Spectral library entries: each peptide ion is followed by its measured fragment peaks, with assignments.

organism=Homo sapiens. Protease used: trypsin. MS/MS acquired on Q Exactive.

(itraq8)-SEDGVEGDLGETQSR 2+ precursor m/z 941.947
moz:141.093 i:0.247
moz:143.082 i:0.330
moz:143.100 i:0.404
moz:145.100 i:0.431
moz:147.109 i:0.353
moz:160.088 i:0.767
moz:162.094 i:0.720
moz:171.076 i:0.891
moz:175.119 i:0.553 assignment:y1
moz:201.182 i:0.984
moz:203.184 i:0.369
moz:219.192 i:0.531
moz:268.129 i:0.252
moz:355.161 i:0.271
moz:362.230 i:0.899
moz:374.231 i:0.436
moz:392.242 i:0.439 assignment:b1
moz:447.319 i:0.259
moz:475.318 i:0.403
moz:491.263 i:0.374 assignment:y4
moz:521.286 i:0.247 assignment:b2
moz:534.353 i:0.298
moz:562.346 i:0.312
moz:636.308 i:0.792 assignment:b3
moz:641.336 i:0.258
moz:678.409 i:0.484
moz:690.406 i:0.438
moz:747.429 i:0.619
moz:769.393 i:0.266
moz:786.440 i:0.419
moz:790.407 i:1.000 assignment:y7
moz:935.585 i:0.507
moz:953.484 i:0.336
moz:962.452 i:0.356 assignment:y9
moz:1010.506 i:0.439
moz:1014.541 i:0.303
moz:1093.498 i:0.320 assignment:b8
moz:1097.568 i:0.590
moz:1247.588 i:0.732 assignment:y12
moz:1578.693 i:0.474
Estimated confidence: 99%

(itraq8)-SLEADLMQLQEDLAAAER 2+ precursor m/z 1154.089
moz:109.317 i:0.011
moz:141.093 i:0.014
moz:143.100 i:0.014
moz:147.109 i:0.023
moz:158.092 i:0.014 assignment:y1-NH3
moz:165.116 i:0.013
moz:175.119 i:0.090 assignment:y1
moz:194.066 i:0.011
moz:201.182 i:0.058
moz:203.184 i:0.020
moz:274.274 i:1.000
moz:285.003 i:0.013
moz:300.221 i:0.011
moz:374.229 i:0.079
moz:392.239 i:0.085 assignment:b1
moz:477.327 i:0.023 assignment:a2
moz:505.323 i:0.053 assignment:b2
moz:517.272 i:0.016 assignment:y5
moz:630.352 i:0.184 assignment:y6
moz:634.367 i:0.086 assignment:b3
moz:705.398 i:0.025 assignment:b4
moz:745.385 i:0.015 assignment:y7
moz:820.434 i:0.161 assignment:b5
moz:933.512 i:0.024 assignment:b6
moz:1002.477 i:0.019 assignment:y9
moz:1064.548 i:0.016 assignment:b7
moz:1089.941 i:0.013
moz:1115.561 i:0.049 assignment:y10
moz:1192.630 i:0.023 assignment:b8
moz:1243.623 i:0.017 assignment:y11
moz:1374.656 i:0.019 assignment:y12
moz:1487.733 i:0.049 assignment:y13
moz:1488.762 i:0.027
moz:1603.790 i:0.016
moz:1673.816 i:0.015 assignment:y15
moz:1674.813 i:0.018 assignment:y15 isotope
moz:2002.954 i:0.021
moz:2003.916 i:0.028
moz:2318.077 i:0.015
Estimated confidence: 99%

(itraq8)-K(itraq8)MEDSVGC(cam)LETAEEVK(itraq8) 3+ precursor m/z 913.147
moz:110.072 i:0.269
moz:139.087 i:0.149
moz:141.093 i:0.247
moz:143.100 i:0.295
moz:145.100 i:0.271
moz:145.110 i:0.170
moz:147.109 i:0.312
moz:149.117 i:0.128
moz:159.104 i:0.116
moz:160.088 i:0.163
moz:161.111 i:0.131
moz:162.095 i:0.161
moz:163.098 i:0.257
moz:163.111 i:0.165
moz:201.183 i:1.000
moz:203.184 i:0.467
moz:205.190 i:0.250
moz:219.193 i:0.531
moz:221.194 i:0.220
moz:223.201 i:0.134
moz:305.209 i:0.248 assignment:cleaved tag
moz:369.257 i:0.192 assignment:b1^2+
moz:418.294 i:0.190
moz:451.315 i:0.614 assignment:y1
moz:499.299 i:0.123 assignment:b3^2+
moz:550.385 i:0.215 assignment:y2
moz:556.812 i:0.502 assignment:b4^2+
moz:591.320 i:0.132 assignment:b5-H2O^2+
moz:600.328 i:0.279 assignment:b5^2+
moz:649.868 i:0.143 assignment:b6^2+
moz:678.374 i:0.233 assignment:b7^2+
moz:712.885 i:0.265
moz:737.508 i:0.125 assignment:b1
moz:744.390 i:0.262
moz:758.388 i:0.233 assignment:b8^2+
moz:863.536 i:0.121
moz:864.045 i:0.181
moz:879.469 i:0.167
moz:980.549 i:0.128 assignment:y6
moz:1519.791 i:0.121
Estimated confidence: 99%